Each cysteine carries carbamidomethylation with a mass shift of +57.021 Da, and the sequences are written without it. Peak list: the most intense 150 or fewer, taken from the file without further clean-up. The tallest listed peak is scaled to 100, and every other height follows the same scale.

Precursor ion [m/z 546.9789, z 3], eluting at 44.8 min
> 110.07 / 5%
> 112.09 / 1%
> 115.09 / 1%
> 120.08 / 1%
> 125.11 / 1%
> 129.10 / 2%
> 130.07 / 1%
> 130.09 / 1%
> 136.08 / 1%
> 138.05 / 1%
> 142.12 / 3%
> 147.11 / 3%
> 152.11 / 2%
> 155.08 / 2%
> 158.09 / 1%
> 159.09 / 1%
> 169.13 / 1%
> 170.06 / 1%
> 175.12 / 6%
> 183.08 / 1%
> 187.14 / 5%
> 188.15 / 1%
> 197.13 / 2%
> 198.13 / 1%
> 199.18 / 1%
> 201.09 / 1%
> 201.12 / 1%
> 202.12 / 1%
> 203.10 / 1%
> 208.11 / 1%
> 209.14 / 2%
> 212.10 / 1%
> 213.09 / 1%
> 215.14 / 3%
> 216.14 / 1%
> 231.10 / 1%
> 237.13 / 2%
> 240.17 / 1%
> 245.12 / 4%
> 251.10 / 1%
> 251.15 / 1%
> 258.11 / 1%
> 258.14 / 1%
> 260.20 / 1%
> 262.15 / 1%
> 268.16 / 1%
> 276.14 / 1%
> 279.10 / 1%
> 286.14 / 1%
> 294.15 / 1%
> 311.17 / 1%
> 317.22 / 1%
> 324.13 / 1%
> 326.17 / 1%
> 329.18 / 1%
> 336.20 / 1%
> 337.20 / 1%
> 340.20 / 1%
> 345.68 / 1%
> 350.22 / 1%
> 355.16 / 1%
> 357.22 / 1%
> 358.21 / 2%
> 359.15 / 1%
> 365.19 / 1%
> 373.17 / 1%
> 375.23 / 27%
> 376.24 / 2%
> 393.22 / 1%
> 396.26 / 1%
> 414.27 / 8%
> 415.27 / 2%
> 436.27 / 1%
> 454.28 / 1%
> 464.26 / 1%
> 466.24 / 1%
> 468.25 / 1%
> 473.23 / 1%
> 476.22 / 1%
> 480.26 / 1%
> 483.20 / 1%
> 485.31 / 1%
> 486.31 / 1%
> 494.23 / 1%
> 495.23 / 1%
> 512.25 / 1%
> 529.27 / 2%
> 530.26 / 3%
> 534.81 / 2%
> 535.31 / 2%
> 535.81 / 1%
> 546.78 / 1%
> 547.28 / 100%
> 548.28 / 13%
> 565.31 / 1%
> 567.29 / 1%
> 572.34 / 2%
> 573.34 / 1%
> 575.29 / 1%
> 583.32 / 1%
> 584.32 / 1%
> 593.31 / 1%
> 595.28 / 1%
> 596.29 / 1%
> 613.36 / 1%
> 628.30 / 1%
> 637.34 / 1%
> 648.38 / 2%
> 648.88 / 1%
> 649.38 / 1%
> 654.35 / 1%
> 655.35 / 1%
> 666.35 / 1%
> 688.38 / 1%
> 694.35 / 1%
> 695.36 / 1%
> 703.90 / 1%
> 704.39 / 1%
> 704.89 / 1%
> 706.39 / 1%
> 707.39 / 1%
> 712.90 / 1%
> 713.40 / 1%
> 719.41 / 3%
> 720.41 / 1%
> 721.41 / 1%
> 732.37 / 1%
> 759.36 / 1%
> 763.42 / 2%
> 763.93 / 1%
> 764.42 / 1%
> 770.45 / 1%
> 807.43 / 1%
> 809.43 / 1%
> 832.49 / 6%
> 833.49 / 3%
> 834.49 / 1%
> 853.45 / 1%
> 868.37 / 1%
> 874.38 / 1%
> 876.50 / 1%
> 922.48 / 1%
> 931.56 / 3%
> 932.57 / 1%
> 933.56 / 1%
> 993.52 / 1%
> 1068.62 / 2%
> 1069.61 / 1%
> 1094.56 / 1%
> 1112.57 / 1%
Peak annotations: y1 +K at 147.11, y2 +L at 260.20, y3 +G at 317.22, y4 +P at 414.27, y5 +A at 485.31, y6 +S at 572.34, y7 +F at 719.41, y8 +I at 832.49, y9 +V at 931.56, y10 +H at 1068.62, y10(2+) at 534.81, y13(2+) +AGV at 648.38, y14(2+) +E at 712.90, y15(2+) +T at 763.42, b2 +LT at 215.14, b8 at 807.43, y1-H2O at 129.10, y1-NH3 at 130.09, y4-H2O at 396.26, y14-H2O(2+) at 703.90, b2-H2O at 197.13, b3-H2O at 326.17, b7-H2O(2+) at 345.68, a2 at 187.14, int EAG at 258.11, int PGL at 268.16, int GVH at 294.15, int VHV at 336.20, int HVI at 350.22, int TEAG at 359.15, int AGVH at 365.19, int GVHV at 393.22, imm. H at 110.07, imm. F at 120.08, a2 isotope at 188.15, b2-H2O isotope at 198.13, b2 isotope at 216.14, y4 isotope at 415.27, y5 isotope at 486.31, y10(2+) isotope at 535.31, y10(2+) 2nd isotope at 535.81, y6 isotope at 573.34, y13(2+) isotope at 648.88, y13(2+) 2nd isotope at 649.38, y14(2+) isotope at 713.40, y7 isotope at 720.41, y7 2nd isotope at 721.41, y8 isotope at 833.49, y8 2nd isotope at 834.49, y9 isotope at 932.57, y9 2nd isotope at 933.56
Sequence: LTEAGVHVIFSAPGLK - 99%
Modified residues: none
Formula: C76H123N19O21
Error: +0.5 ppm
Share of listed intensity explained: 26%
Cleavages seen: 13 of 15
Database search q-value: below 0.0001
Order not shown by the fragments: A4-V6

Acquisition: The proteins had been digested by trypsin. Which instrument and fragmentation? Q Exactive and HCD.